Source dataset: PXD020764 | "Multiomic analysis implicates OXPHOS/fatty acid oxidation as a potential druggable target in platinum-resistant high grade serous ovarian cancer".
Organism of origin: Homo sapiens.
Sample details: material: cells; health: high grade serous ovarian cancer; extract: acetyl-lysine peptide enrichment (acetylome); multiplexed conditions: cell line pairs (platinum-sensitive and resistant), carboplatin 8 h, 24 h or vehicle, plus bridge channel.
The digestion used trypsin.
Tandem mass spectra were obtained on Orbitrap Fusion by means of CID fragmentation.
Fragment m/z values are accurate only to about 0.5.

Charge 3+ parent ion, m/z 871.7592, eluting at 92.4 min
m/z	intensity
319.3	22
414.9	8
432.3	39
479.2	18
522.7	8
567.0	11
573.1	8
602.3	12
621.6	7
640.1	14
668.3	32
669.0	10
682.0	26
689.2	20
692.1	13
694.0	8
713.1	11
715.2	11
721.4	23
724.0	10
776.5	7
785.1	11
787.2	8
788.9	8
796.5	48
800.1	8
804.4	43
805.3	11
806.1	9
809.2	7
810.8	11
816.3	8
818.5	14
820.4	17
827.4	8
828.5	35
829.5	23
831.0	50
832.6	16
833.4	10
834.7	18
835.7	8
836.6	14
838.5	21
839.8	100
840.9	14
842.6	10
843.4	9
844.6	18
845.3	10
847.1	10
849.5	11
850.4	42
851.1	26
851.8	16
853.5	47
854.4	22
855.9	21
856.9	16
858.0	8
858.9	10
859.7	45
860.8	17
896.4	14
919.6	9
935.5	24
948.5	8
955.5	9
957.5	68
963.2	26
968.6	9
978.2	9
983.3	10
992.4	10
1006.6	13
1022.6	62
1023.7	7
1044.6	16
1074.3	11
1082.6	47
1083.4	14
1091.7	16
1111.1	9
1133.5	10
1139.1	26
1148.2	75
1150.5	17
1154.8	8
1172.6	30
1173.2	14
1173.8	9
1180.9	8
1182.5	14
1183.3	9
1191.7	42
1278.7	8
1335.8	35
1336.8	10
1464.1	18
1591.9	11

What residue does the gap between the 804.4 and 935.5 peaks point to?
Gap of 131.1 observed, consistent with residue mass 131.0 for methionine (M).

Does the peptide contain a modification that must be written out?
Yes, namely a TMT 6/10/11-plex tag on the N-terminus and acetylation on K16.

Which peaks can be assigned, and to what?
| m/z | ion |
|---|---|
| 319.3 | y3 |
| 432.3 | y4 |
| 602.3 | y5 |
| 640.1 | y11++ |
| 668.3 | b9++ |
| 721.4 | y12++ |
| 776.5 | y13-H2O++ |
| 796.5 | b11++ |
| 804.4 | y7 |
| 805.3 | y7 iso1 |
| 828.5 | b5 |
| 829.5 | b5 iso1 |
| 831.0 | b12-H2O++ |
| 839.8 | b12++ |
| 896.4 | b13-H2O++ |
| 935.5 | y8 |
| 957.5 | b6 |
| 963.2 | b14++ |
| 1006.6 | b15++ |
| 1022.6 | y9 |
| 1023.7 | y9 iso1 |
| 1044.6 | b7 |
| 1082.6 | b16-H2O++ |
| 1091.7 | b16++ |
| 1133.5 | y10-NH3 |
| 1139.1 | b17-H2O++ |
| 1148.2 | b17++ |
| 1150.5 | y10 |
| 1172.6 | b8 |
| 1191.7 | b18++ |
| 1278.7 | y11 |
| 1335.8 | b9 |
| 1336.8 | b9 iso1 |

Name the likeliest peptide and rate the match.
1) [+229.1629]-INEELESQYQQSMDSK[+42.0106]LSGR - near certain

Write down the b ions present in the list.
b5, b6, b7, b8, b9, b11, b12, b14, b15, b16, b17 and b18.